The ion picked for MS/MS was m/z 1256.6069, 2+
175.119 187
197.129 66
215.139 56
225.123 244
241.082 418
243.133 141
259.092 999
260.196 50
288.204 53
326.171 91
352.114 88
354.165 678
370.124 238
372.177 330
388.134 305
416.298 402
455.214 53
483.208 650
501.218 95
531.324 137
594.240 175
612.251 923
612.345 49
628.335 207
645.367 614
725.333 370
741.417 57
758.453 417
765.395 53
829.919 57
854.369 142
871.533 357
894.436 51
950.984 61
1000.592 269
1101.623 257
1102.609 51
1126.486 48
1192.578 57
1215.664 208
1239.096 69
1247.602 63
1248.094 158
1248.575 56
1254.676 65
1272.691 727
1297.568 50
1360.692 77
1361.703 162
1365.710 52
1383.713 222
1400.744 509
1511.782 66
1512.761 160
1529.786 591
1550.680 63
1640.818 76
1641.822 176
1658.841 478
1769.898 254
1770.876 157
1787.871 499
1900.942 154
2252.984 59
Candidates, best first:
  (-17.03)-QLEEELEEEQGNTELINDRLK	0.99
Molecular formula: C105H170N28O43
Precursor error: +0.6 ppm
Intensity explained: 88%
Bonds covered: 17 of 20
Neutral mass: 2511.199 Da
Order not fixed by the main ion series: Q1-L2, T13-E14, L20-K21
Peak assignments:
175.119 187 ?
197.129 66 a2
215.139 56 LE-CO internal
225.123 244 b2
241.082 418 EE-H2O internal
243.133 141 LE internal
259.092 999 EE internal
260.196 50 y2
288.204 53 ?
326.171 91 a3
352.114 88 ?
354.165 678 b3
370.124 238 EEE-H2O internal
372.177 330 LEE internal
388.134 305 EEE internal
416.298 402 y3
455.214 53 a4
483.208 650 b4
501.218 95 LEEE internal
531.324 137 y4
594.240 175 b5-H2O
612.251 923 b5
612.345 49 ?
628.335 207 y5-NH3
645.367 614 y5
725.333 370 b6
741.417 57 y6-NH3
758.453 417 y6
765.395 53 y13++
829.919 57 y14++
854.369 142 b7
871.533 357 y7
894.436 51 y15++
950.984 61 y16++
1000.592 269 ?
1101.623 257 y9
1102.609 51 ?
1126.486 48 ?
1192.578 57 y20-NH3++
1215.664 208 y10
1239.096 69 ?
1247.602 63 p-H2O++
1248.094 158 p-NH3++
1248.575 56 ?
1254.676 65 y11-H2O
1272.691 727 y11
1297.568 50 ?
1360.692 77 ?
1361.703 162 ?
1365.710 52 ?
1383.713 222 y12-NH3
1400.744 509 y12
1511.782 66 y13-H2O
1512.761 160 y13-NH3
1529.786 591 y13
1550.680 63 ?
1640.818 76 y14-H2O
1641.822 176 y14-NH3
1658.841 478 y14
1769.898 254 ?
1770.876 157 ?
1787.871 499 y15
1900.942 154 y16
2252.984 59 ?

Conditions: Source species: Homo sapiens. Sample details: clinical group: rheumatoid arthritis; material: CD4+ T cells; treatment: tocilizumab; time: 4 months; method: LC-MS/MS Q Exactive. For these spectra the fragmentation method was HCD.